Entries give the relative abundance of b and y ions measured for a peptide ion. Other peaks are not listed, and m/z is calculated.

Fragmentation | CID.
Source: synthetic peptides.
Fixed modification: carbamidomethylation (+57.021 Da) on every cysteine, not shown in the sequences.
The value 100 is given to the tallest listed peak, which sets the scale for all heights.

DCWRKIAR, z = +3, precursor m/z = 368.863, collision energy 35
175.119 4 y1
244.171 2 y4^2+
246.156 14 y2
276.065 5 b2
309.626 2 b4^2+
359.240 11 y3
415.261 100 y6^2+
430.216 5 b6^2+
465.734 1 b7^2+
487.335 7 y4
495.277 4 y7^2+
618.245 1 b4

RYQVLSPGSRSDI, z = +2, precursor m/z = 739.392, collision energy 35
448.230 2 b3
547.299 3 b4
572.815 14 b10^2+
616.331 8 b11^2+
660.383 12 b5
661.341 5 y12^2+
673.844 100 b12^2+
731.368 12 y7
747.415 11 b6
818.400 6 y8
901.489 2 b8
931.484 5 y9
988.521 3 b9
1030.553 3 y10
1158.611 2 y11
1321.675 6 y12

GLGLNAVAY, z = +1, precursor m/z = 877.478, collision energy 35
341.218 3 b4
423.224 2 y4
455.261 19 b5
526.298 28 b6
537.267 6 y5
625.367 98 b7
650.351 5 y6
696.404 100 b8
707.372 5 y7

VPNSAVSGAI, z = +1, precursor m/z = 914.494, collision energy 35
311.171 2 b3
398.203 4 b4
446.261 2 y5
469.241 50 b5
517.298 1 y6
568.309 57 b6
604.330 3 y7
655.341 13 b7
712.362 17 b8
718.373 3 y8
783.400 100 b9
815.426 15 y9

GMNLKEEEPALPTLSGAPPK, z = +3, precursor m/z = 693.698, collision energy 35
244.166 2 y2
341.218 23 y3
412.255 2 y4
416.196 1 b4
434.250 43 y9^2+
469.277 6 y5
490.792 6 y10^2+
514.740 3 b9^2+
544.291 2 b5
550.258 15 b10^2+
556.309 8 y6
574.837 18 y12^2+
606.800 100 b11^2+
639.359 2 y13^2+
655.326 2 b12^2+
669.393 10 y7
673.334 2 b6
762.392 8 b14^2+
770.441 3 y8
802.376 2 b7
805.908 10 b15^2+
834.419 3 b16^2+
867.493 76 y9
869.938 73 b17^2+
918.464 1 b18^2+
931.419 10 b8
946.012 3 y18^2+
980.578 3 y10
1099.509 8 b10
1212.593 18 b11

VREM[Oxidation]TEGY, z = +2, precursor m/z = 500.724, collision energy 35
182.081 33 y1
239.103 65 y2
256.177 7 b2
368.145 5 y3
381.676 2 b6^2+
385.219 2 b3
410.187 8 b7^2+
451.190 6 y7^2+
469.193 24 y4
532.255 19 b4
616.228 2 y5
633.302 19 b5
745.271 8 y6
762.345 100 b6
819.367 52 b7

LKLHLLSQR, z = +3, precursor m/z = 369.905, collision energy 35
175.119 2 y1
242.186 6 b2
246.668 3 b4^2+
252.150 4 y4^2+
303.178 25 y2
308.692 8 y5^2+
355.270 2 b3
359.752 35 b6^2+
377.222 5 y6^2+
390.210 53 y3
403.268 1 b7^2+
433.764 100 y7^2+
467.298 1 b8^2+
492.329 23 b4
497.811 56 y8^2+
503.294 42 y4
605.413 8 b5
616.378 16 y5

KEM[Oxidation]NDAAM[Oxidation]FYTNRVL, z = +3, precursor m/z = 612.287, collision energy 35
231.170 2 y2
353.147 1 b6^2+
383.216 4 y6^2+
387.271 2 y3
388.666 2 b7^2+
405.180 1 b3
456.751 6 y7^2+
462.184 15 b8^2+
501.314 8 y4
519.223 5 b4
530.268 8 y8^2+
535.718 69 b9^2+
565.787 3 y9^2+
601.305 3 y10^2+
602.362 27 y5
617.249 3 b10^2+
634.250 2 b5
658.819 3 y11^2+
667.773 8 b11^2+
705.287 3 b6
715.840 1 y12^2+
724.795 2 b12^2+
765.425 11 y6
776.324 8 b7
789.358 2 y13^2+
802.845 37 b13^2+
852.379 100 b14^2+
853.879 28 y14^2+
912.494 7 y7
923.360 7 b8
1070.428 3 b9